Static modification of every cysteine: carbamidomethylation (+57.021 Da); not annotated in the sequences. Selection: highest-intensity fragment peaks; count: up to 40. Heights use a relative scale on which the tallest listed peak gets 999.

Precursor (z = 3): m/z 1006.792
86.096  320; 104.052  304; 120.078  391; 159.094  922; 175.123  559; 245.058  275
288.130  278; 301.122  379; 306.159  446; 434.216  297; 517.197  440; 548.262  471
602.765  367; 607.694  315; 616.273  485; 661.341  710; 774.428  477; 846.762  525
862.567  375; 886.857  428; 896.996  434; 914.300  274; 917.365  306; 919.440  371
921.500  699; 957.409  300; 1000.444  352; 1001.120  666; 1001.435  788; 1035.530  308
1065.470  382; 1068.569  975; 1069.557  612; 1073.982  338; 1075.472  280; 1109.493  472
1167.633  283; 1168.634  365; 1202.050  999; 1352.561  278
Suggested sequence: not identified

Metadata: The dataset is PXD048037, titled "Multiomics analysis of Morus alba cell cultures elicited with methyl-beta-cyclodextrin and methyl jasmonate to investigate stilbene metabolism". The sample was prepared from Morus alba. The sample: material: suspension culture cells; extract: total protein, phenol extraction, tryptic digest; time: 48 h. Digestion was done with trypsin. Fragment spectra were generated by CID and measured on 6550 iFunnel Q-TOF LC/MS.